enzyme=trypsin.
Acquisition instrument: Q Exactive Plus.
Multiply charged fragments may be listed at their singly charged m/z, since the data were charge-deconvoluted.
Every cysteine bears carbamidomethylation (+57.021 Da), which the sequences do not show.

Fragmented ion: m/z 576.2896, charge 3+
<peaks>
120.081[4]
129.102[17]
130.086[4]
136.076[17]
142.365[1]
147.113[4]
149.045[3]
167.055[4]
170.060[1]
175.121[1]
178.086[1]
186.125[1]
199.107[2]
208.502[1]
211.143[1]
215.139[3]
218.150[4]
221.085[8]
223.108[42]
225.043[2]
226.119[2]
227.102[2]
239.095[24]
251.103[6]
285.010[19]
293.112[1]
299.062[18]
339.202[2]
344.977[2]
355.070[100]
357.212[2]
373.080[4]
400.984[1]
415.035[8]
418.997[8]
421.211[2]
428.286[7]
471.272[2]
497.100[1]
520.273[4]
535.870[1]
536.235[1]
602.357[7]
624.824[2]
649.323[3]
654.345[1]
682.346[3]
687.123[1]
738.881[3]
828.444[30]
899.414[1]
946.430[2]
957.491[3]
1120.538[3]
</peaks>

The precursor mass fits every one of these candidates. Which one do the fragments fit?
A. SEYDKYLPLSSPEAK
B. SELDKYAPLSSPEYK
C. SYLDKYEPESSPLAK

SYLDKYEPESSPLAK, option C.

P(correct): 99%
Annotation:
ion	m/z
a2	223.108
y8	828.444
imm Y	136.076
y1-H2O	129.102
y4	428.286
y6	602.357
b2	251.103
internal YLDK	520.273
y1	147.113
y2	218.150
y1-NH3	130.086
y9	957.491
y10	1120.538
y12 2+	682.346
y13 2+	738.881
y11 2+	624.824
internal LDK	357.212
internal DKYE	536.235
b7	899.414